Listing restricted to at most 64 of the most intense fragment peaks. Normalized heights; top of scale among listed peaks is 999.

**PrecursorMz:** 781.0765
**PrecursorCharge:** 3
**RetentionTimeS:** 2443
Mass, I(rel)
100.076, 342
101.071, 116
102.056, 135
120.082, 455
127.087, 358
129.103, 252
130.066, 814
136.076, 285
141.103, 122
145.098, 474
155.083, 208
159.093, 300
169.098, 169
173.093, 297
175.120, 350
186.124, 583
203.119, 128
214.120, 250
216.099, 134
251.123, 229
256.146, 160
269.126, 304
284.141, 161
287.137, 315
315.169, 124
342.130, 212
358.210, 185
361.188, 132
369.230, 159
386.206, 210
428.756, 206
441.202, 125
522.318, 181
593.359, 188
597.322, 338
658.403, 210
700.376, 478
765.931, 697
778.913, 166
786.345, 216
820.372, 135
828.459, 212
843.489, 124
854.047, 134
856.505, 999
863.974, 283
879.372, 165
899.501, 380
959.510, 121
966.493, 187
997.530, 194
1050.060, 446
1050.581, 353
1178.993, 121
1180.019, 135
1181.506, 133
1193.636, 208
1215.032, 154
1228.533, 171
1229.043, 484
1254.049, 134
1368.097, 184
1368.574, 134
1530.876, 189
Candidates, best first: no peptide assigned

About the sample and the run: Source species: Desulfofundulus sp. TPOSR. Cell pellets sonicated in Tris-HCl, reduced (DTT), denatured (urea), alkylated (acrylamide), protein aggregation capture on magnetic beads, trypsin digestion, C8 cleanup; nanoLC C18 50 min gradient, Orbitrap Exploris 480 MS/MS, label-free quantification. Digestion was done with trypsin. MS/MS on Orbitrap Exploris 480, fragmentation by HCD.